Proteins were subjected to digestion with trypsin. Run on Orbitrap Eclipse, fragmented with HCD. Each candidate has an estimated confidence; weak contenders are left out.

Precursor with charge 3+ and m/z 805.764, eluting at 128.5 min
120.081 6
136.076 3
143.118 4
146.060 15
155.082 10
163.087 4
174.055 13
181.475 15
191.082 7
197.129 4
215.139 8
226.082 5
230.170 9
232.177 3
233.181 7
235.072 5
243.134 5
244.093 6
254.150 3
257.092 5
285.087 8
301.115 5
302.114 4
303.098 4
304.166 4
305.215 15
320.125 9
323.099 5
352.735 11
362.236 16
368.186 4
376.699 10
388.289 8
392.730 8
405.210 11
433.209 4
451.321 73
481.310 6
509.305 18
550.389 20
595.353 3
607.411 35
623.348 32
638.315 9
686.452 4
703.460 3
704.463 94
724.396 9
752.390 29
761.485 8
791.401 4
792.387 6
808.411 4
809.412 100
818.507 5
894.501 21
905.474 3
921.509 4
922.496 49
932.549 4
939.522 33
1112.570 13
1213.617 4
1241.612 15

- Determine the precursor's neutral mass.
  A neutral mass of 2414.270 Da follows from (m/z − 1.00728) × 3.

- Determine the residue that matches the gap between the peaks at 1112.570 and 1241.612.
  The step is 129.042; glutamate (E) has residue mass 129.043 and matches it.

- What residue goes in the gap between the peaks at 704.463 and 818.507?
  Between the peaks lies a gap of 114.044, matching asparagine (N), for which the residue mass is 114.043.

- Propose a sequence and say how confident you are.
  (tmtpro)-GFNEGLW(kyn)EIENNPGVK(tmtpro) (90%)

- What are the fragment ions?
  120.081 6 F immonium
136.076 3 unassigned
143.118 4 unassigned
146.060 15 unassigned
155.082 10 int PG
163.087 4 unassigned
174.055 13 unassigned
181.475 15 unassigned
191.082 7 unassigned
197.129 4 unassigned
215.139 8 int EI-CO
226.082 5 int NE-H2O
230.170 9 unassigned
232.177 3 unassigned
233.181 7 unassigned
235.072 5 unassigned
243.134 5 int EI
244.093 6 int NE
254.150 3 int PGV
257.092 5 unassigned
285.087 8 unassigned
301.115 5 int NEG
302.114 4 int W(kyn)E-H2O
303.098 4 unassigned
304.166 4 int LW(kyn)
305.215 15 cleaved tag
320.125 9 int W(kyn)E
323.099 5 unassigned
352.735 11 y4++
362.236 16 b1
368.186 4 unassigned
376.699 10 unassigned
388.289 8 unassigned
392.730 8 unassigned
405.210 11 unassigned
433.209 4 int LW(kyn)E
451.321 73 y1
481.310 6 a2
509.305 18 b2
550.389 20 y2
595.353 3 a3
607.411 35 y3
623.348 32 b3
638.315 9 unassigned
686.452 4 y4-H2O
703.460 3 unassigned
704.463 94 y4
724.396 9 a4
752.390 29 b4
761.485 8 unassigned
791.401 4 b5-H2O
792.387 6 b5-NH3
808.411 4 unassigned
809.412 100 b5
818.507 5 y5
894.501 21 a6
905.474 3 b6-NH3
921.509 4 unassigned
922.496 49 b6
932.549 4 y6
939.522 33 unassigned
1112.570 13 b7
1213.617 4 a8
1241.612 15 b8